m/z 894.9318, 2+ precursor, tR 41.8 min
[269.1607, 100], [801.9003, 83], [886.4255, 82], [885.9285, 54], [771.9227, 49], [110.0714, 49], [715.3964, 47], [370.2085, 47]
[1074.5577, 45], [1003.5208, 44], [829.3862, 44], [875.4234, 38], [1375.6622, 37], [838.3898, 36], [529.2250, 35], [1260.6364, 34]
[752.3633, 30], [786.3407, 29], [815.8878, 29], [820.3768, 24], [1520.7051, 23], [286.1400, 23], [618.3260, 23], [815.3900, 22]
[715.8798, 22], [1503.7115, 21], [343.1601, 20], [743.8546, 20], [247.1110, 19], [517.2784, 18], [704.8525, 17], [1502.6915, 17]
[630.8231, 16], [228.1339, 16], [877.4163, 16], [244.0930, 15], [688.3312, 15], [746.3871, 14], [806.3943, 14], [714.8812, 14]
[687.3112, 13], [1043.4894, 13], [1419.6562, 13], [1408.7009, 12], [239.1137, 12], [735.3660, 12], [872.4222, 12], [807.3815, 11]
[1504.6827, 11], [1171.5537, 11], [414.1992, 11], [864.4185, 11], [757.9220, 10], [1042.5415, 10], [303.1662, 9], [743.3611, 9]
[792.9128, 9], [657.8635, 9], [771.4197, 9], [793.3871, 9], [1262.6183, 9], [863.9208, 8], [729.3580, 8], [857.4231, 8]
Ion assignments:
* 269.1607 = y2+
* 370.2085 = y3+
* 517.2784 = y4+
* 618.3260 = y5+
* 746.3871 = y6+
* 875.4234 = y7+
* 1003.5208 = y8+
* 1074.5577 = y9+
* 1260.6364 = y10+
* 630.8231 = y10++
* 1375.6622 = y11+
* 688.3312 = y11++
* 1503.7115 = y12+
* 752.3633 = y12++
* 801.9003 = y13++
* 286.1400 = b3+
* 414.1992 = b4+
* 529.2250 = b5+
* 786.3407 = b7+
* 1043.4894 = b9+
* 1419.6562 = b12+
* 1520.7051 = b13+
* 829.3862 = b14++
* 729.3580 = y6-NH3+
* 857.4231 = y7-H2O+
* 743.3611 = y12-H2O++
* 743.8546 = y12-NH3++
* 793.3871 = y13-NH3++
* 1502.6915 = b13-H2O+
* 820.3768 = b14-H2O++
* 885.9285 = prec-H2O++
* 886.4255 = prec-NH3++
* 228.1339 = VQ internal
* 239.1137 = TH internal
* 244.0930 = QD internal
* 343.1601 = DVQ internal
* 110.0714 = immonium H
Peptide call: ADVQDWAKEQTFTHL
Probability correct: 0.99
Cleavages seen: 13 of 14 | Measured neutral mass: 1787.849 Da | Order not shown by the fragments: A1-D2

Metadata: Experimental condition: run type: standard. Peptide fragmentation: HCD. The peptides are synthetic standards.